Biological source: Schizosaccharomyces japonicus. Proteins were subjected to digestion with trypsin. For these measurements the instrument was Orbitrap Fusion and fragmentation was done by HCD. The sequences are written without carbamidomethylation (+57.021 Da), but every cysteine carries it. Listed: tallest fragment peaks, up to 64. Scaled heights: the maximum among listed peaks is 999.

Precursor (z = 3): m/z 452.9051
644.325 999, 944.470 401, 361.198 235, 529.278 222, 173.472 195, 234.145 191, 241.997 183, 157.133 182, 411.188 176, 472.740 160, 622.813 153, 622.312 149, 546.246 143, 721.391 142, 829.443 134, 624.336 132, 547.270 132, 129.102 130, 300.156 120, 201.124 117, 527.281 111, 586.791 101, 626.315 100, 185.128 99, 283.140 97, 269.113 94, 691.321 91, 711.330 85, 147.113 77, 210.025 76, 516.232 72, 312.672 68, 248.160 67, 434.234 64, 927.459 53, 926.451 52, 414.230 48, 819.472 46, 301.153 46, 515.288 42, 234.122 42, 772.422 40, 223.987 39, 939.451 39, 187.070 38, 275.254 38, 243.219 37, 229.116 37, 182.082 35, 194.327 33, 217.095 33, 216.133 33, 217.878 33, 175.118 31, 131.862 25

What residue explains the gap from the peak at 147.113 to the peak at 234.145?
Here the gap is 87.032, a match for serine (S) with its residue mass of 87.032.

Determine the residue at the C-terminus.
K (lysine).

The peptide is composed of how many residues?
Peptide length = 13 residues.

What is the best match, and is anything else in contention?
IADLN[Deamidated]GKPPTDSK (confidence 0.99)

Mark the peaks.
147.11 is y1, 234.15 is y2, 547.27 is y5, 644.33 is y6, 772.42 is y7, 829.44 is y8, 944.47 is y9, 472.74 is y9(2+), 529.28 is y10(2+), 586.79 is y11(2+), 622.31 is y12(2+), 185.13 is b2, 300.16 is b3, 129.10 is y1-18, 216.13 is y2-18, 626.32 is y6-18, 926.45 is y9-18, 157.13 is a2, 187.07 is internal-AD, 301.15 is internal-N[Deamidated]GK, 411.19 is internal-PPTD, 622.81 is y12(2+) isotope, 927.46 is y9-18 isotope

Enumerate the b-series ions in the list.
b2 and b3.

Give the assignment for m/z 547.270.
At m/z 547.270 the ion is y5, which denotes the last 5 residues (PTDSK), charge 1+.

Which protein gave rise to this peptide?
GYF domain-containing protein (mpd2, B6K087), residues 890 to 902.

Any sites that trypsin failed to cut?
No site was missed.